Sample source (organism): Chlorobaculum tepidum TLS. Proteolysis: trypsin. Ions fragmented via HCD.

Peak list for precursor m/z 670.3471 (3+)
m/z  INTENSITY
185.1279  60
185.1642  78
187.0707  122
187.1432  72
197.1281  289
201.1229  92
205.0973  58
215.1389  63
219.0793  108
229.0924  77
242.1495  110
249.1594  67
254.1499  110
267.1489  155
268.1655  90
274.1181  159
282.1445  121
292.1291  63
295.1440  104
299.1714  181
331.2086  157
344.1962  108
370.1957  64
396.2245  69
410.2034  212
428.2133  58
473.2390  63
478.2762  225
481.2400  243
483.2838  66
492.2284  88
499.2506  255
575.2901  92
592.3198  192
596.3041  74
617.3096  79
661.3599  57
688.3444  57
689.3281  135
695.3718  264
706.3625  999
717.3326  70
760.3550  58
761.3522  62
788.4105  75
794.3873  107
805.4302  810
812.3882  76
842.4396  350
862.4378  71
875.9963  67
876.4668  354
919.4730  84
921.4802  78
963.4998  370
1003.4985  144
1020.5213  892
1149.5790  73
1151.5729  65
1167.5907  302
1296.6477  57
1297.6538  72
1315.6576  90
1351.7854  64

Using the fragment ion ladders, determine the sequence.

For precursor m/z 670.3471 and charge 3+: neutral mass 2008.019 Da.

The y ladder begins at 19.018 (water plus a proton) and is read from the C-terminus:
y ion 331.2086: +312.1908 = a mass that would fit R + R
y ion 478.2762: +147.0676 = F
y ion 592.3198: +114.0436 = N
y ion 706.3625: +114.0427 = N
y ion 805.4302: +99.0677 = V
y ion 876.4668: +71.0366 = A
y ion 963.4998: +87.0330 = S
y ion 1020.5213: +57.0215 = G
y ion 1167.5907: +147.0694 = F
Spacing between the final y ion and MH+: 841.44 = an unassigned stretch

b ladder from the N-terminus, baseline proton = 1.007:
b ion 187.0707: +186.0634 = a gap that may be W, or A + D, or E + G (this step gives no order)
b ion 428.2133: +241.1426 = a gap that may be L/I + Q (this step gives no order)
b ion 499.2506: +71.0373 = A
b ion 596.3041: +97.0535 = P
b ion 695.3718: +99.0677 = V
b ion 842.4396: +147.0678 = F

Result: [186.0634 Da][241.1426 Da]APVFFGSAVNNF[312.1908 Da], incomplete where a mass is shown.

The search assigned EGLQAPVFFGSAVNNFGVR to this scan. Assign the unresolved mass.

- EG: calculated 186.064, observed 186.0634
- LQ: calculated 241.143, observed 241.1426
- GVR: calculated 312.191, observed 312.1908
Total: 2008.017 Da calculated, 2008.019 Da from the precursor.

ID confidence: 0.99
Identified fragments: y_3 at 331.2086, y_4 at 478.2762, y_5 at 592.3198, y_6 at 706.3625, y_7 at 805.4302, y_8 at 876.4668, y_9 at 963.4998, y_10 at 1020.5213, y_11 at 1167.5907, b_2 at 187.0707, b_4 at 428.2133, b_5 at 499.2506, b_6 at 596.3041, b_7 at 695.3718, b_8 at 842.4396, y_5-17 at 575.2901, y_7-17 at 788.4105, y_10-17 at 1003.4985, y_11-18 at 1149.5790, y_12-18 at 1296.6477, b_3-18 at 282.1445, b_4-18 at 410.2034, b_5-18 at 481.2400, internal PV at 197.1281, internal FG at 205.0973, internal NN at 229.0924, internal LQ at 242.1495, internal FF-28 at 267.1489, internal APV at 268.1655, internal FGS-18 at 274.1181, internal FGS at 292.1291, internal FF at 295.1440, internal GLQ at 299.1714, internal PVF at 344.1962, internal QAPV at 396.2245, y_12-18 M+1 at 1297.6538